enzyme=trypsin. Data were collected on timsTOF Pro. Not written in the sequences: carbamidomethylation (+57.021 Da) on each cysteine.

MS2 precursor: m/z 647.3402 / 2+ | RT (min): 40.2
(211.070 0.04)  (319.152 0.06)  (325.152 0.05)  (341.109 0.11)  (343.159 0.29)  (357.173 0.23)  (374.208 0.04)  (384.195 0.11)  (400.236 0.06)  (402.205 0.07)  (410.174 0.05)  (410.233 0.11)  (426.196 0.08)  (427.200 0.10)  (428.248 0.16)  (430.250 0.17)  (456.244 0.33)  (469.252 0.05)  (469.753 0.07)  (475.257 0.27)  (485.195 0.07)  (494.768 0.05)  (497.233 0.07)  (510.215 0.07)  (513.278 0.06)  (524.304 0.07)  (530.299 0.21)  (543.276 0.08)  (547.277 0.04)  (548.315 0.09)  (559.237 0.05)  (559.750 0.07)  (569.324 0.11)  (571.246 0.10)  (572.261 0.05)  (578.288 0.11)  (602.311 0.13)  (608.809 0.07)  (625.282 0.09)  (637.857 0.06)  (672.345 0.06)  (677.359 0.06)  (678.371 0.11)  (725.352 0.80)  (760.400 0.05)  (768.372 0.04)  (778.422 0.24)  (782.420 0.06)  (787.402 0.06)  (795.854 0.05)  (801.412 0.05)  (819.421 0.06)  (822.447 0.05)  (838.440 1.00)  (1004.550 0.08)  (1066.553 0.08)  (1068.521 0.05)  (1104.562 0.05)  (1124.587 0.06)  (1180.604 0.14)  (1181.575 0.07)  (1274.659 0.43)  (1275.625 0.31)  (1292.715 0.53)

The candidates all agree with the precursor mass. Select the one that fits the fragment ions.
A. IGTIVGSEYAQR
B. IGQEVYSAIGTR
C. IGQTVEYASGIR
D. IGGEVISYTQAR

D, peptide IGGEVISYTQAR.

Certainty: 99%
What each peak is: 838.44 -> y7, 725.35 -> y6, 456.24 -> b5, 343.16 -> internal-GGEV, 475.26 -> y4, 357.17 -> b4, 428.25 -> a5, 1180.60 -> y11, 569.32 -> b6, 1066.55 -> y9, 819.42 -> b8, 469.25 -> y8²⁺, 801.41 -> b8-H2O, 374.21 -> y3